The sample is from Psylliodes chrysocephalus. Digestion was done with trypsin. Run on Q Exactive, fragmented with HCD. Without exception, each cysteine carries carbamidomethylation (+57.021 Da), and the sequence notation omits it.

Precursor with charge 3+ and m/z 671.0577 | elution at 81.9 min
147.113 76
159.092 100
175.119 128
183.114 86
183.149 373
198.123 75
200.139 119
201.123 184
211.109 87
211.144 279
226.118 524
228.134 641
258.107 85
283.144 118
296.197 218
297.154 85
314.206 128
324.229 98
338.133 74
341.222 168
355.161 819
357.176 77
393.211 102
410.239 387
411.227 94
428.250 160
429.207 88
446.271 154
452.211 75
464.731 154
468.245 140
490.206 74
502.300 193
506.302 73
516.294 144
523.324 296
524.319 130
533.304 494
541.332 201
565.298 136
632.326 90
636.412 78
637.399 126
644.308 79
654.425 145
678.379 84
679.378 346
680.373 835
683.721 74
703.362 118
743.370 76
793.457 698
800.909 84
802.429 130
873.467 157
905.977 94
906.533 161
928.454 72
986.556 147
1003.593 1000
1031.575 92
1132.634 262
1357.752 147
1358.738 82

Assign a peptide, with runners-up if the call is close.
* LNISIIPQEPILFSASLR (prob. 0.99)

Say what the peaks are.
- 175.119: y(1)
- 183.114: int IS-H2O
- 183.149: int IP-CO
- 198.123: int PQ-CO
- 200.139: a(2)
- 201.123: int IS
- 211.109: b(2)-NH3
- 211.144: int IP
- 226.118: int PQ
- 228.134: b(2)
- 258.107: int QE
- 296.197: int ISI-H2O
- 314.206: int ISI
- 324.229: int IIP
- 341.222: b(3)
- 355.161: int PQE
- 410.239: b(4)-H2O
- 411.227: b(4)-NH3
- 428.250: b(4)
- 446.271: y(4)
- 452.211: int PQEP
- 468.245: int IPQE
- 502.300: y(9)²⁺
- 523.324: b(5)-H2O
- 533.304: y(5)
- 541.332: b(5)
- 565.298: int PQEPI
- 636.412: b(6)-H2O
- 678.379: int PQEPIL
- 679.378: y(12)²⁺
- 680.373: y(6)
- 793.457: y(7)
- 906.533: y(8)
- 1003.593: y(9)
- 1132.634: y(10)
- 1357.752: y(12)

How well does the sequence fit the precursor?
The calculated value is m/z 671.0577, and the resulting error is 0.0 ppm.